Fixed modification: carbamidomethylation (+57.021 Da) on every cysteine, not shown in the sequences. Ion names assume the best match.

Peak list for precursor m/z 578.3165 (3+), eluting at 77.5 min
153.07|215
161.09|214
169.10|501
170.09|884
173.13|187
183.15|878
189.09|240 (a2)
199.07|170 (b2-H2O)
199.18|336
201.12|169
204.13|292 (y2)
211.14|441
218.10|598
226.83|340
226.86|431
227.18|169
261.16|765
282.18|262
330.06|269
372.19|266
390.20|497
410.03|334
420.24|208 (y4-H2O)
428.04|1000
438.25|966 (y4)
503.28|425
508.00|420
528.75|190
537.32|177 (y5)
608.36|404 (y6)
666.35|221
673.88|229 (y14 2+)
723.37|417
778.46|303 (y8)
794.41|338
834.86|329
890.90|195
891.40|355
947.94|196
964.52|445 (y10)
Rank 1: ESLGPTALGEGLAVPHGK (prob. 90%)
PTMs: none | Mass error: +7.0 ppm | Share of listed intensity explained: 22% | Bonds covered: 7 of 17 | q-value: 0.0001 | From protein: PTS system 2-O-alpha-mannosyl-D-glycerate-specific EIIABC component (mngA, P54745) | Taxon: Escherichia coli | Precursor neutral mass: 1731.928 Da

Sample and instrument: Organism(s): Escherichia coli. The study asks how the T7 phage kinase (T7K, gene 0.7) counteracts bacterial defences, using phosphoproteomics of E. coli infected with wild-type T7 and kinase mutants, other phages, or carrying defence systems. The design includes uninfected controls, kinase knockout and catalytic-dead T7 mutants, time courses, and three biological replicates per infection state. Enzymatic digestion was performed using trypsin. MS2 fragmentation method: HCD.